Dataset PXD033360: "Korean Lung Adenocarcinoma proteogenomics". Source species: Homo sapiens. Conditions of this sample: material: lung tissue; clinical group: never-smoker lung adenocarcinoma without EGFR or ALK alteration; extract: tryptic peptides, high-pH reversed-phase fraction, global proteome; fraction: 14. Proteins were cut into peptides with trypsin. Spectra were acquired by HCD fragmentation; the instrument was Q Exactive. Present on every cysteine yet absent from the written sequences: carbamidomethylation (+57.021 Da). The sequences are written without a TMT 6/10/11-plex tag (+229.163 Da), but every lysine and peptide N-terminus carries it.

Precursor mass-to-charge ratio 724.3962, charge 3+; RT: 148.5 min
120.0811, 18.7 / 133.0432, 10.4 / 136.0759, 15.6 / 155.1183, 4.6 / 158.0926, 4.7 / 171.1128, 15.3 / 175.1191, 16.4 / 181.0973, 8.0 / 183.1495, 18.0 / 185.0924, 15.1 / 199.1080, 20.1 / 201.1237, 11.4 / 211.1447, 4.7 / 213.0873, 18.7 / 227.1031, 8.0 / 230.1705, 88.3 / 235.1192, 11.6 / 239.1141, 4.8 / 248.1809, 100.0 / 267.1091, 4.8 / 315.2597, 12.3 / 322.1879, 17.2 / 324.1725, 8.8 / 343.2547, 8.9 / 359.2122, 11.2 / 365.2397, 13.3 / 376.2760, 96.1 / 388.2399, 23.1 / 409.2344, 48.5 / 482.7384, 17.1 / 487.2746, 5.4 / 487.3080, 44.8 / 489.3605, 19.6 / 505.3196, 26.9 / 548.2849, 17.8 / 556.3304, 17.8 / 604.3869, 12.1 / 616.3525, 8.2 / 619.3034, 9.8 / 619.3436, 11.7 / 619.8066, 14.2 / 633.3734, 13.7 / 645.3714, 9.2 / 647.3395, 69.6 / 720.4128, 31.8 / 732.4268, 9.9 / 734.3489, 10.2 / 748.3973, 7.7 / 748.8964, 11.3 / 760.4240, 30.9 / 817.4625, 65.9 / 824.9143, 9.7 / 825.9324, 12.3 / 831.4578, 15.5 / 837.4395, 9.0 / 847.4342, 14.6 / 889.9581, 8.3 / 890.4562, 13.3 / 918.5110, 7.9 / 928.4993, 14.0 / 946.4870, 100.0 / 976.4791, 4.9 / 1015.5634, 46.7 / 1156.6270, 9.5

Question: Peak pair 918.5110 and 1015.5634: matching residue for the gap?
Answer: It works out to 97.0524, which fits proline (P) (residue mass 97.0528).

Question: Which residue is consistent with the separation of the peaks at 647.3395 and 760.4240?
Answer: The spacing comes out at 113.0845. That corresponds to leucine or isoleucine (L/I), residue mass 113.0841.

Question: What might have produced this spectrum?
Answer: SAVCIADPLPTPSQEK
Estimated confidence: near certain

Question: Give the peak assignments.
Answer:
- y1, 376.28
- y2, 505.32
- y3, 633.37
- y4, 720.41
- y5, 817.46
- y5++, 409.23
- y6, 918.51
- y7, 1015.56
- b2, 388.24
- b3, 487.31
- b4, 647.34
- b5, 760.42
- b6, 831.46
- b7, 946.49
- b9, 1156.63
- y3-NH3, 616.35
- a4, 619.34
- a5, 732.43
- AV internal, 171.11
- PT-H2O internal, 181.10
- PL-CO internal, 183.15
- PS internal, 185.09
- PT internal, 199.11
- PL internal, 211.14
- DP internal, 213.09
- Imm-C(cam), 133.04
- tag ion, 230.17

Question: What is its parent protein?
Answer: Ribonucleases P/MRP protein subunit POP1 (POP1, Q99575), residues 355 to 370.

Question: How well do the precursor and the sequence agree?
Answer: With a calculated m/z of 724.3976, the error comes to -1.9 ppm.

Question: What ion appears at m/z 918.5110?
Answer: Peak m/z 918.5110 -> y6: the last 6 residues (TPSQEK), charge 1+.